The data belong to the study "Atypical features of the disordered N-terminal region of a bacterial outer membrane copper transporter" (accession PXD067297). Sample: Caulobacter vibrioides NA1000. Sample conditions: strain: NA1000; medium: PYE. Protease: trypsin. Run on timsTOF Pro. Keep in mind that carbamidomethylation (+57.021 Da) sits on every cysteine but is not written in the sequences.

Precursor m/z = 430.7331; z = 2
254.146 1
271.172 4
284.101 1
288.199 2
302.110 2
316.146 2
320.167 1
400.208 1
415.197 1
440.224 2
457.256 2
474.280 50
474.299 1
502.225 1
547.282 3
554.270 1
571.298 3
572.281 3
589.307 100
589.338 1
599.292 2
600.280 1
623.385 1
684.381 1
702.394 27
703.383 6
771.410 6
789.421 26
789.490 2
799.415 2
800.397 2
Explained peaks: 288.20 y2 +LR | 474.28 y3 +W | 589.31 y4 +D | 702.39 y5 +I | 789.42 y6 +S | 271.17 y2-NH3 | 457.26 y3-NH3 | 571.30 y4-H2O | 572.28 y4-NH3 | 684.38 y5-H2O | 771.41 y6-H2O | 254.15 b3-H2O | 302.11 int. DW | 316.15 int. SID | 415.20 int. IDW | 502.23 int. SIDW
Top hit: ASIDWLR [very strong]
Molecular formula: C39H61N11O11; Mass error: -4.1 ppm; Share of listed intensity explained: 89%; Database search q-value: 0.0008; Protein match: Elongation factor Ts (tsf, B8GWS2); Position in protein: 36-42; Taxon: Caulobacter vibrioides; Specificity: one end was not made by the enzyme; Residues the ladder does not order: L6-R7